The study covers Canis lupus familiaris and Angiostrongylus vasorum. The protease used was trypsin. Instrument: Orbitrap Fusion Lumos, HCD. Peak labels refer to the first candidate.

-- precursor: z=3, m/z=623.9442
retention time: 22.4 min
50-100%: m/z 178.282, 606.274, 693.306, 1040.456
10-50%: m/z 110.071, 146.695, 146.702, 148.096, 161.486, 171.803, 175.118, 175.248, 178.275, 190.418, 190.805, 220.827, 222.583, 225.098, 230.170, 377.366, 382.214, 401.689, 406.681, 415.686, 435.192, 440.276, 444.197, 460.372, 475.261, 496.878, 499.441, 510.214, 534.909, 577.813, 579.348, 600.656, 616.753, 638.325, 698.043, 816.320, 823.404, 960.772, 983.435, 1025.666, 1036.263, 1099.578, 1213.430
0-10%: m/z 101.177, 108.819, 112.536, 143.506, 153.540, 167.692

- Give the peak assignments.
  175.118: y_1
475.261: y_4
638.325: y_5
823.404: y_7
983.435: y_8
1040.456: y_9
606.274: b_3
693.306: b_4
415.686: b_5^2+
444.197: b_6^2+
616.753: b_9^2+
406.681: b_5-H2O^2+
435.192: b_6-H2O^2+
225.098: int(SH)
110.071: Imm-H
230.170: whole tag

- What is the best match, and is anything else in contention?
  [TMT6plex]-TC[Carbamidomethyl]DSHGC[Carbamidomethyl]GQYTAQR (very high, 99%)

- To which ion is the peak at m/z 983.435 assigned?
  For m/z 983.435, the assignment is y_8: the last 8 residues (CGQYTAQR), charge 1+.

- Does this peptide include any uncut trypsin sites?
  No missed cleavages.

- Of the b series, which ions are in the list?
  b3, b4, b5, b6 and b9.